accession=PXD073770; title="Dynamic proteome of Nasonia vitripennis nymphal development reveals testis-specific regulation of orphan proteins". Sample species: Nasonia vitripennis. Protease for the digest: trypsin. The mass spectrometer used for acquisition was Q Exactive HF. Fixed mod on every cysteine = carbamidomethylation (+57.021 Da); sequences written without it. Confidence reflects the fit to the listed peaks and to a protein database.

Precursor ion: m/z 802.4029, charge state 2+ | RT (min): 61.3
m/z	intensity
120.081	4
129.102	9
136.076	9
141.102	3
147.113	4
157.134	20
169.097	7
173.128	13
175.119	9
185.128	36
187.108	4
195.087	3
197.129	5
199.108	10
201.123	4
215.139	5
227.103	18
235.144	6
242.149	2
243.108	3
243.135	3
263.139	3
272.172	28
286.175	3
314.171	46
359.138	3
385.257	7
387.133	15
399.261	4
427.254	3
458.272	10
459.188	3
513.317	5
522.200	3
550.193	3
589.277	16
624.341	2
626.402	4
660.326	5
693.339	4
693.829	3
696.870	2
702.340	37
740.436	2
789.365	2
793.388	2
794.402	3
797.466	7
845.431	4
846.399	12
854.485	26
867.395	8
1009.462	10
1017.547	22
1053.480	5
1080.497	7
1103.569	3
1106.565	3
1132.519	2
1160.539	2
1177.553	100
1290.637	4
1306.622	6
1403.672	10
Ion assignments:
136.076: imm Y
141.102: int(PA-CO)
157.134: a2
169.097: int(PA)
175.119: y1
185.128: b2
197.129: int(PV)
215.139: int(LE-CO)
243.135: int(LE)
286.175: a3
314.171: b3
399.261: a4
427.254: b4
458.272: y4
589.277: y11++
660.326: y6
789.365: y7
793.388: precursor-H2O++
846.399: y8
1009.462: y9
1080.497: y10
1160.539: y11-NH3
1177.553: y11
1290.637: y12
Peptide call: ALEIPAYGESDSPVR
Confidence: 98%
Next best: none found
Chemical formula: C70H110N18O25
Mass error: +1.4 ppm
Share of listed intensity explained: 52%
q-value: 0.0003
Precursor neutral mass: 1602.791 Da
Order not shown by the fragments: A1-L2, S10-D11, S12-V14
Another precursor seems to contribute: SLPECYGGNLQIPR, 2+, precursor 802.40. Ions: b2 201.123, y2 272.172, y3 385.257, y4 513.317, y5 626.402, y6 740.436, y7 797.466, y8 854.485, y9 1017.547, y11 1306.622, y12 1403.672